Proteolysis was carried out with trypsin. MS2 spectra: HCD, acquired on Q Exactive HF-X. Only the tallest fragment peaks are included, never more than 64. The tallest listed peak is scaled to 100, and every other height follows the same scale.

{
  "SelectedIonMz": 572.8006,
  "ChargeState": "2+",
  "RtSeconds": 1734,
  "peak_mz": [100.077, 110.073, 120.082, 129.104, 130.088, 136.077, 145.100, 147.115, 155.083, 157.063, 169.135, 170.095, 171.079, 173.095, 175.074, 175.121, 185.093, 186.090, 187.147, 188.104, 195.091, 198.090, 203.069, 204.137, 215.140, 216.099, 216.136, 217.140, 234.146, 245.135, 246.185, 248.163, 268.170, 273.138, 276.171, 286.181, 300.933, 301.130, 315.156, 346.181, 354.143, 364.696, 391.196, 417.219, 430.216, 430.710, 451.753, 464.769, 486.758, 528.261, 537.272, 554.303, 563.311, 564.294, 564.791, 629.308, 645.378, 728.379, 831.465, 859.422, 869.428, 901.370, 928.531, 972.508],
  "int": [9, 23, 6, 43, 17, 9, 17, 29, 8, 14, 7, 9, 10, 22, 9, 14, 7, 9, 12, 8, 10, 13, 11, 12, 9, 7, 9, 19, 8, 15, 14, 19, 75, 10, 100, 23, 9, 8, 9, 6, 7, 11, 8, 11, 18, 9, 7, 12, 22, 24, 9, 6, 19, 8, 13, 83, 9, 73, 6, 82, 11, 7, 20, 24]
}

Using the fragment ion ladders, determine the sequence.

In neutral form, the 2+ precursor at m/z 572.8006 has a mass of 1143.587 Da.

Take water plus a proton (19.018) as the start and read the y series from the C-terminus:
y1 175.121: +156.103 = R
y2 276.171: +101.050 = T
y3 391.196: +115.025 = D
y4 528.261: +137.065 = H
y5 629.308: +101.047 = T
y6 728.379: +99.071 = V
y7 859.422: +131.043 = M
y8 972.508: +113.086 = L/I
What is left from the last y ion to MH+: 172.09 = maybe A + T; order not shown

Here is the b series, read from the N-terminus and starting from a proton (1.007):
b2 173.095: +172.088 = maybe A + T; order not shown
b3 286.181: +113.086 = L/I
b4 417.219: +131.038 = M
b 869.428: +452.209 = a gap (residues unknown)
Between the last b ion and the whole peptide (MH+ - H2O): 257.16 = maybe E + K, or R + T; order not shown

Combined: [gap 172.088]LMVTHDTR. These steps give only the mass of each gap. Each L may be isoleucine.

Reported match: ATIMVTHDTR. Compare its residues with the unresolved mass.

172.088 Da is AT, whose residues add up to 172.085.
The whole peptide comes to 1143.571 Da, against 1143.587 measured.

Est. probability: 99%
Interpreted peaks: 110.073 imm(H); 145.100 a2; 155.083 b2-H2O; 173.095 b2; 175.121 y1; 187.147 int. TI-CO; 215.140 int. TI; 217.140 int. IM-CO; 245.135 int. IM; 268.170 b3-H2O; 276.171 y2; 286.181 b3; 315.156 y5++; 354.143 int. THD; 364.696 y6++; 391.196 y3; 417.219 b4; 430.216 y7++; 486.758 y8++; 528.261 y4; 564.294 precursor-NH3++; 629.308 y5; 728.379 y6; 859.422 y7; 869.428 b8; 972.508 y8